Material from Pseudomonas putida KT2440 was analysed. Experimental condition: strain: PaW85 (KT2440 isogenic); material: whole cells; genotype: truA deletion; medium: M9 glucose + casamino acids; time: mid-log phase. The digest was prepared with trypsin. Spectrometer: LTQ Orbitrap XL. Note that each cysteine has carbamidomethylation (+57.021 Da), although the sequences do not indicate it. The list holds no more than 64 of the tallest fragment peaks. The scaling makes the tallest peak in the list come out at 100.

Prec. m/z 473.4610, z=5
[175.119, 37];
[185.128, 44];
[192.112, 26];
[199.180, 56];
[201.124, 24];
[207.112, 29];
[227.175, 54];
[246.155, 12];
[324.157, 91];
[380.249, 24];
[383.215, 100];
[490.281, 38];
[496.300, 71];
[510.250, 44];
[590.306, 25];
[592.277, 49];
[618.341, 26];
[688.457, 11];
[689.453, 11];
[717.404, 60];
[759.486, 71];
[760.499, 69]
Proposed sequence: HCIVHLIDKKPDGSPAVLHAR [0.90]
Modifications: only the fixed ones
Molecular formula: C104H171N33O28S
Calculated mass: 2362.2692 Da
Matched intensity: 53%
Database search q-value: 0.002
Protein match: Nucleoid-associated protein PP_0973 (PP_0973, Q88P80)
Location: 5-25
Organism: Pseudomonas putida
Observed mass: 2362.269 Da
Order taken from the database: H1-V4, L6-A16
Ion assignments:
mz,ion
175.119,y1+
192.112,y3++
199.180,LI-CO internal
227.175,LI internal
246.155,y2+
324.157,b5++
383.215,y3+
496.300,y4+
510.250,b4+
590.306,b16+++